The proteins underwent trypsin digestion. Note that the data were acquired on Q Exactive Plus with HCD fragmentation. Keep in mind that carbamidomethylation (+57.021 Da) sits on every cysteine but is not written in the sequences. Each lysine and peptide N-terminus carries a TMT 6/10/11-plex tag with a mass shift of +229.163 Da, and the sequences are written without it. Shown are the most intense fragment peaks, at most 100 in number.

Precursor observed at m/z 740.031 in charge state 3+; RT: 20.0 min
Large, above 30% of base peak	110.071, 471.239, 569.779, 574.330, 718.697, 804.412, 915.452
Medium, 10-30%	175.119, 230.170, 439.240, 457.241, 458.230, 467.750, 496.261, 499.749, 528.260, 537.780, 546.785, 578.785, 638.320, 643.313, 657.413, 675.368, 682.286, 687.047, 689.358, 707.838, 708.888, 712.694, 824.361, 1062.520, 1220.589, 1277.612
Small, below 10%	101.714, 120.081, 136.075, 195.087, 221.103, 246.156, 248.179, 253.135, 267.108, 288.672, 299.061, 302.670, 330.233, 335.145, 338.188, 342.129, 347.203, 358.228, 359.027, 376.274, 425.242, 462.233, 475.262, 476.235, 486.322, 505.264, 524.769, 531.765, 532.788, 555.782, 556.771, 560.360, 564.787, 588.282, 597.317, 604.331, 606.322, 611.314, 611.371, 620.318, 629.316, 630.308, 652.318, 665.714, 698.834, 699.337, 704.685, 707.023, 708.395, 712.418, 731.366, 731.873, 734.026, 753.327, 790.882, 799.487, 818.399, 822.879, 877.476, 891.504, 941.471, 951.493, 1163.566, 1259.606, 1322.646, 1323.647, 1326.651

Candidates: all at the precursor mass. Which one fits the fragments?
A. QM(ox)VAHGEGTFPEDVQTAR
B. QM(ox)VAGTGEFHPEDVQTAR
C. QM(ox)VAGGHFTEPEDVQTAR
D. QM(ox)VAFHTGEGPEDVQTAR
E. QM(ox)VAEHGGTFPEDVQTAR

Candidate E: QM(ox)VAEHGGTFPEDVQTAR. Ion types: b and y; matched: 22 for A, 15 for B, 15 for C, 18 for D and 27 for E.

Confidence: 99%
Assignments: 110.07 (Imm-H) | 120.08 (Imm-F) | 175.12 (y1) | 195.09 (internal HG) | 230.17 (tag ion) | 246.16 (y2) | 267.11 (internal EH) | 330.23 (a1) | 342.13 (internal PED) | 347.20 (y3) | 358.23 (b1) | 458.23 (y8(2+)) | 462.23 (b6-H2O(2+)) | 471.24 (b6(2+)) | 475.26 (y4) | 499.75 (b7(2+)) | 505.26 (b2) | 528.26 (b8(2+)) | 531.77 (y9(2+)) | 569.78 (b9-H2O(2+)) | 574.33 (y5) | 578.79 (b9(2+)) | 604.33 (b3) | 611.37 (b4-CH4SO) | 630.31 (y12-H2O(2+)) | 643.31 (b10-H2O(2+)) | 652.32 (b10(2+)) | 675.37 (b4) | 689.36 (y6) | 698.83 (y13-H2O(2+)) | 699.34 (y13-H2O(2+)+i) | 707.84 (y13(2+)) | 718.70 (prec-CH4SO(3+)) | 734.03 (prec-H2O(3+)) | 804.41 (b5) | 818.40 (y7) | 822.88 (b13(2+)) | 877.48 (b6-CH4SO) | 915.45 (y8) | 941.47 (b6) | 1062.52 (y9) | 1163.57 (y10) | 1220.59 (y11) | 1259.61 (y12-H2O) | 1277.61 (y12)